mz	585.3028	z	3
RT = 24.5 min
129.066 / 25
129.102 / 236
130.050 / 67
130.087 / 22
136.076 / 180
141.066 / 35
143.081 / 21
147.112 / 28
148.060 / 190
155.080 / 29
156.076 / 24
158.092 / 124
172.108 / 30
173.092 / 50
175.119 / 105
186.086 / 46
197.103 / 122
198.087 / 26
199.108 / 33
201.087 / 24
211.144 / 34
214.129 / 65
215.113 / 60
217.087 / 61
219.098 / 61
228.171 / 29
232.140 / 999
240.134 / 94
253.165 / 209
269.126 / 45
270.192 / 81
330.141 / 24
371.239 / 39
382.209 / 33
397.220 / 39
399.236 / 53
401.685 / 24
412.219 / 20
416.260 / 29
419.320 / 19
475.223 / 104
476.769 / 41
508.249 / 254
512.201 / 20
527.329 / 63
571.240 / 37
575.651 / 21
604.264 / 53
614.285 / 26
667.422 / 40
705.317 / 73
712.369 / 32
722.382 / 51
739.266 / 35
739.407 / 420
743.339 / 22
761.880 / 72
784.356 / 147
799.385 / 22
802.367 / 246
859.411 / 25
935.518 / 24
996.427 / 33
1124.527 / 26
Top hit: LREKPDGRPTEGADGR (99%)
Elemental formula: C71H120N26O26
Mass error: -0.1 ppm
Bonds covered: 10 of 15
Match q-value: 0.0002
Order not shown by the fragments: L1-R2, P5-D6, G7-R8, G12-D14
Annotation: 129.066 -> internal GA; 158.092 -> y1-NH3; 175.119 -> y1; 199.108 -> internal PT; 214.129 -> y2-H2O; 215.113 -> y2-NH3; 232.140 -> y2; 253.165 -> b2-NH3; 270.192 -> b2; 330.141 -> y3-NH3; 371.239 -> a3; 382.209 -> b3-NH3; 399.236 -> b3; 401.685 -> y8^2; 475.223 -> y5; 476.769 -> b8^2; 508.249 -> y10^2; 527.329 -> b4; 604.264 -> y6; 614.285 -> y12^2; 705.317 -> y7; 722.382 -> b6-NH3; 739.407 -> b6; 761.880 -> b14^2; 784.356 -> y8-H2O; 802.367 -> y8

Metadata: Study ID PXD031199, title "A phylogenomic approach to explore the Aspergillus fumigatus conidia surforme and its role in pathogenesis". Experimental condition: material: conidial surface peptides (trypsin shaving); medium: potato dextrose agar. Peptides were produced with trypsin as the protease. The experiment used Q Exactive HF as its mass spectrometer.